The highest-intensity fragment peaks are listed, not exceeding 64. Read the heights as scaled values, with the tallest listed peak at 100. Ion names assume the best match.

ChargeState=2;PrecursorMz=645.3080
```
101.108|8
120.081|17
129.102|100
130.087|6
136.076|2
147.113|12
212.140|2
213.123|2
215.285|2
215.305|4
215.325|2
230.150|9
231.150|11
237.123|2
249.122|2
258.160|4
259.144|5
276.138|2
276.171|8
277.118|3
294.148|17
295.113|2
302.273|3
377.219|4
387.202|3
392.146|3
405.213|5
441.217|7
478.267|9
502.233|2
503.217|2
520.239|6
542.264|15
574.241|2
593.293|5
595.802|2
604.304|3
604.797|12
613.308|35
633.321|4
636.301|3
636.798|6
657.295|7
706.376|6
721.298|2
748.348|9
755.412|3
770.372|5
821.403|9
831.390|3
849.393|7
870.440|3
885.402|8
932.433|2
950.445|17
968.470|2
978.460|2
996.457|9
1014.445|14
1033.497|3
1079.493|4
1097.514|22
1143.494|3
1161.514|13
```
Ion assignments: 147.113 [y1 +K]; 294.148 [y2 +M[Oxidation]]; 441.217 [y3 +F]; 542.264 [y4 +T]; 657.295 [y5 +D]; 770.372 [y6 +I]; 885.402 [y7 +D]; 1014.445 [y8 +E]; 1161.514 [y9 +F]; 276.171 [b2 +KF]; 405.213 [b3 +E]; 520.239 [b4 +D]; 633.321 [b5 +I]; 748.348 [b6 +D]; 849.393 [b7 +T]; 1143.494 [b9 +FM[Oxidation]]; 129.102 [y1-H2O]; 130.087 [y1-NH3]; 230.150 [y2-CH4SO]; 276.138 [y2-H2O]; 277.118 [y2-NH3]; 478.267 [y4-CH4SO]; 593.293 [y5-CH4SO]; 706.376 [y6-CH4SO]; 950.445 [y8-CH4SO]; 1097.514 [y9-CH4SO]; 258.160 [b2-H2O]; 259.144 [b2-NH3]; 387.202 [b3-H2O]; 502.233 [b4-H2O]; 503.217 [b4-NH3]; 831.390 [b7-H2O]; 978.460 [b8-H2O]; 101.108 [a1]; 377.219 [a3]; 821.403 [a7]; 613.308 [parent-CH4SO(2+)]; 636.301 [parent-H2O(2+)]; 636.798 [parent-NH3(2+)]; 249.122 [internal-TF]; 295.113 [internal-FM[Oxidation]]; 392.146 [internal-FED]; 120.081 [Imm-F]
ID: KFEDIDTFM[Oxidation]K - confident, 99%
Chemical formula: C58H88N12O19S
Theoretical neutral mass: 1288.6009 Da
Precursor mass error: +0.4 ppm
Intensity explained: 84%
Bond coverage: 9 of 9
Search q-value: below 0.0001
From protein: Uncharacterized protein (Esi_0003_0221, D7FW46)
Organism: Ectocarpus siliculosus
Precursor neutral mass: 1288.601 Da
Order not shown by the fragments: none

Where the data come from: Taxonomy: Ectocarpus siliculosus. Conditions of this sample: strain: Ec32; material: histones from isolated nuclei; extract: acid-extracted histones, SDS-PAGE gel band, protease digest. Enzymatic digestion was performed using trypsin. Acquisition: HCD on Q Exactive HF-X.